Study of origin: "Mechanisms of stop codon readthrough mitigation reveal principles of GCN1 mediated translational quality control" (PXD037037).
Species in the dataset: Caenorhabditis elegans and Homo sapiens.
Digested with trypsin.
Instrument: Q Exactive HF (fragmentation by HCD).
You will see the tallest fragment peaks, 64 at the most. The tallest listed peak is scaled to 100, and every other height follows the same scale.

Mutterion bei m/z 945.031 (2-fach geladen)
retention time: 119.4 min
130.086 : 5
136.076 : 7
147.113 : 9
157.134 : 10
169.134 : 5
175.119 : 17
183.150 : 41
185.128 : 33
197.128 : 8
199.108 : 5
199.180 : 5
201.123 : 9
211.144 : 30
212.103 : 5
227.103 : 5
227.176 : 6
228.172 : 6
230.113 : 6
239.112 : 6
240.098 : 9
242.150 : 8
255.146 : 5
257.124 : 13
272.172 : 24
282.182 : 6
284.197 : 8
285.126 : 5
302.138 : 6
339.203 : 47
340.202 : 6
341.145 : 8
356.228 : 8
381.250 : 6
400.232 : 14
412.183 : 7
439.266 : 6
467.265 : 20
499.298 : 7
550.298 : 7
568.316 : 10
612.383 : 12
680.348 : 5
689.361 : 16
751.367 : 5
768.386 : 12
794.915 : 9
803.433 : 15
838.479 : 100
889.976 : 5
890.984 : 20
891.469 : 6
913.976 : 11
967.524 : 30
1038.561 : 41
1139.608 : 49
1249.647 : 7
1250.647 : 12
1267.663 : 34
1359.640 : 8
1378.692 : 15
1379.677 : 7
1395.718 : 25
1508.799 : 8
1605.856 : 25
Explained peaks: y1+ (175.119), y2+ (272.172), y3+ (400.232), y4+ (499.298), y5+ (612.383), y7+ (838.479), y8+ (967.524), y9+ (1038.561), y10+ (1139.608), y11+ (1267.663), y12+ (1395.718), y13+ (1508.799), y14+ (1605.856), y14++ (803.433), b2+ (185.128), b3+ (284.197), b4+ (381.250), y2-NH3+ (255.146), y11-H2O+ (1249.647), y11-NH3+ (1250.647), y12-NH3+ (1378.692), y12-H2O++ (689.361), y14-NH3++ (794.915), a2+ (157.134), int. VP-CO (169.134), int. PI-CO (183.150), int. VP (197.128), int. EP-CO (199.108), int. PI (211.144), int. QT-H2O (212.103), int. EP (227.103), int. QT (230.113), int. IQ (242.150), int. QQ (257.124), int. PIQ (339.203), int. PIQQ (467.265)
Leading candidate: LAVPIQQTAEPEIVQPR
Probability: 99%
Modified residues: none; Molecular formula: C84H141N23O26; Theoretical neutral mass: 1888.0418 Da; Intensity explained: 78%; Backbone bonds with an ion: 14 of 16; Source protein: CUE domain-containing protein (tli-1, Q93565); Species: Caenorhabditis elegans; Stretches of unproven order: L1-A2, P11-E12